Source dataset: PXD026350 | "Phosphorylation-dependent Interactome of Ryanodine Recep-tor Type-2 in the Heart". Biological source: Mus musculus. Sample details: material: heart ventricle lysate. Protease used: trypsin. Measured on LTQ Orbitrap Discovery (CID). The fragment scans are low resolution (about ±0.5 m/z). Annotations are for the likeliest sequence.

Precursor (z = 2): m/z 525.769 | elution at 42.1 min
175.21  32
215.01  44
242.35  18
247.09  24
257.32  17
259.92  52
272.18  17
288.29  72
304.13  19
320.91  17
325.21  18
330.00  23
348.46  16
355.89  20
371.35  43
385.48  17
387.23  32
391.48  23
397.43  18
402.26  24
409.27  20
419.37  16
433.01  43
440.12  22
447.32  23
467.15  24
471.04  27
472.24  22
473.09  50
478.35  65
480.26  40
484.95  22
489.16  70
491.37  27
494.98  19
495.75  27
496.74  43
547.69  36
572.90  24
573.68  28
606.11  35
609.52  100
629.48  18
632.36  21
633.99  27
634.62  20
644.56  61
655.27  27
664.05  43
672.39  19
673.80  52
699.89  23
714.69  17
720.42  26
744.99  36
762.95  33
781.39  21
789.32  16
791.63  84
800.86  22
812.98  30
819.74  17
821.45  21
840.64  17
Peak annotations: 175.21 y1 +R | 288.29 y2 +L | 387.23 y3 +V | 644.56 y5 +QE | 791.63 y6 +F | 259.92 b2 +[Carbamidomethyl]-DS
Best hit: [Carbamidomethyl]-DSFQEVLR [low, 55%]; D[Carbamidomethyl]SFQEVLR [very low, 30%]; anything else [very low, 15%]
The site of the modification is ambiguous.
Neutral mass: 1049.523 Da